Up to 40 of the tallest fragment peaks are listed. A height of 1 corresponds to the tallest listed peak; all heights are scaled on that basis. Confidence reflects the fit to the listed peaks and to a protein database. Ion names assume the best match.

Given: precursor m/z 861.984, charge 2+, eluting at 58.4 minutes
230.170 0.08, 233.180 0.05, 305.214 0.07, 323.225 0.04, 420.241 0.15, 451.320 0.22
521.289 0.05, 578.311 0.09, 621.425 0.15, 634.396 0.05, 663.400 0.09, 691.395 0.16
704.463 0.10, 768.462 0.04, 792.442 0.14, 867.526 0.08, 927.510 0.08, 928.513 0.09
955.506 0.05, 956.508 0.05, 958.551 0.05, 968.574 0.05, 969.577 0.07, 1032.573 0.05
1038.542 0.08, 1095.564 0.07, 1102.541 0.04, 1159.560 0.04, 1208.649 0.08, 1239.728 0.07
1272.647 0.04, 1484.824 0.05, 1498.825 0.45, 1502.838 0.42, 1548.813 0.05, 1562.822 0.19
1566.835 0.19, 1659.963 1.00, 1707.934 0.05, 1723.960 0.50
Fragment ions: 305.21 cleaved tag | 420.24 b1 | 451.32 y1 | 521.29 b2 | 578.31 b3 | 621.43 y3 | 663.40 a4 | 691.40 b4 | 704.46 y4-CH4SO | 768.46 y4 | 792.44 b5 | 867.53 y5-CH4SO | 927.51 a6 | 928.51 a6 isotope | 955.51 b6 | 956.51 b6 isotope | 968.57 y6-CH4SO | 1032.57 y6 | 1038.54 b7-CH4SO | 1095.56 b8-CH4SO | 1102.54 b7 | 1159.56 b8 | 1208.65 b9-CH4SO | 1239.73 y9-CH4SO | 1272.65 b9
Possible peptides:
  (tmtpro)-DTGITYM(ox)GIK(tmtpro) (0.99)
Calculated monoisotopic mass: 1721.9519 Da; Matched intensity: 40%; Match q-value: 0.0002; Neutral mass: 1721.953 Da; Order taken from the database: none

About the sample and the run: The biological source of the sample is Rattus norvegicus. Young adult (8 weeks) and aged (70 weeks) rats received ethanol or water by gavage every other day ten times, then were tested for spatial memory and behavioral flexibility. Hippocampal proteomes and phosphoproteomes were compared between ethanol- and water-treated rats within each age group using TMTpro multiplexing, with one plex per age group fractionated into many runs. Sample conditions: material: hippocampus; time: aged (70 weeks old at start); tmt mix: ethanol gavage and water gavage rats; fraction: 4. Protease used: trypsin. Spectra were acquired on Q Exactive HF.